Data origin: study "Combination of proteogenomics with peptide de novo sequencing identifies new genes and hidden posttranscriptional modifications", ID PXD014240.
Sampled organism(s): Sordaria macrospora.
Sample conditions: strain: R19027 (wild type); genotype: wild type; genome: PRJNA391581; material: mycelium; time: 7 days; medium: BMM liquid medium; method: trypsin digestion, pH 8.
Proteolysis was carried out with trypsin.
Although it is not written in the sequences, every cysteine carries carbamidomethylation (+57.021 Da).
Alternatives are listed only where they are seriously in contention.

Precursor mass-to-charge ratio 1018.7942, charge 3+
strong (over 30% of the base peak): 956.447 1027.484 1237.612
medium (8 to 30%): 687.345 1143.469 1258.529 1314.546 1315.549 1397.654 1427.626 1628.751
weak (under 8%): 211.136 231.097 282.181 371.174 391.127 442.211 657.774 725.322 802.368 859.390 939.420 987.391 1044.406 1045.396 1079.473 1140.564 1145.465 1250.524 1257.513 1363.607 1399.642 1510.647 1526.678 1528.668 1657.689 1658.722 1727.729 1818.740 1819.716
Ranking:
1. (pyro)-QLESFHM(ox)DGVNGITECPIAPGDTFTYR | 0.99
Mods: cyclisation to pyroglutamate on the N-terminus and oxidation on M7; Precursor error: +2.4 ppm; Explained intensity: 85%; Bond coverage: 16 of 26; Protein: Multicopper oxidase (SMACR_03042, A0A8S8ZTW7); Organism: Sordaria macrospora
Peak identities:
mz,ion
687.345,y5
802.368,y6 +D
859.390,y7 +G
956.447,y8 +P
1027.484,y9 +A
1140.564,y10 +I
1237.612,y11 +P
1397.654,y12 +C
1526.678,y13 +E
725.322,b6
987.391,b8 +M(ox)D
1044.406,b9 +G
1143.469,b10 +V
1257.513,b11 +N
1314.546,b12 +G
657.774,b12++
1427.626,b13 +I
1528.668,b14 +T
1657.689,b15 +E
939.420,y8-NH3
1079.473,b10-CH4SO
1510.647,b14-H2O
231.097,int TE
282.181,int PIA
371.174,int CPI
391.127,int TEC
442.211,int CPIA
1315.549,b12 iso1